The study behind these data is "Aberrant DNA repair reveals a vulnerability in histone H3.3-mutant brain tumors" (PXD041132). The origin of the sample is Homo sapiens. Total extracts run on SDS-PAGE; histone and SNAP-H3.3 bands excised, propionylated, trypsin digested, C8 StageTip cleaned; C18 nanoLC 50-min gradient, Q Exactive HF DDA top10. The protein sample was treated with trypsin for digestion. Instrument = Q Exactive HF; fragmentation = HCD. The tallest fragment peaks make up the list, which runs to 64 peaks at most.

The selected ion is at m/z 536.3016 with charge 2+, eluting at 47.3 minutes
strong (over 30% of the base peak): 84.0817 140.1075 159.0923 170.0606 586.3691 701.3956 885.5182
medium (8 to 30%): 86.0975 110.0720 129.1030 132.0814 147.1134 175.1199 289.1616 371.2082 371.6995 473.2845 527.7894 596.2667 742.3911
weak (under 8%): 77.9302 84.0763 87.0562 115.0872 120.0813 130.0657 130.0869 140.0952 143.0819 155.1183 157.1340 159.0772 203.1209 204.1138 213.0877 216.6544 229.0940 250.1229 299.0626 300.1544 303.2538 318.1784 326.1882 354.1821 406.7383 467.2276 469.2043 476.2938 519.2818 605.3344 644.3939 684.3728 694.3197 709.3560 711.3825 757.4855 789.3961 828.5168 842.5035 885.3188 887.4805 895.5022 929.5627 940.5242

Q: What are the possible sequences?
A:
  WK(+56.03)DLK(+56.03)NR (confidence 0.90)

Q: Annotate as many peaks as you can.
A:
- y1, 175.1199
- y2, 289.1616
- y3, 473.2845
- y4, 586.3691
- y5, 701.3956
- y6, 885.5182
- b2, 371.2082
- y5-NH3, 684.3728
- b2-NH3, 354.1821
- parent-NH3^2+, 527.7894
- internal-K(+56.03)D, 300.1544
- imm L/I, 86.0975
- imm N, 87.0562
- imm W, 159.0923

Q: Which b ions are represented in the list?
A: b2.

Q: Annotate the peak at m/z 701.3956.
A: The ion y5 gives the peak at m/z 701.3956; it corresponds to the last 5 residues (DLKNR), charge 1+.

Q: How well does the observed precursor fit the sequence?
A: Against the calculated m/z of 536.3009, the error is +1.3 ppm.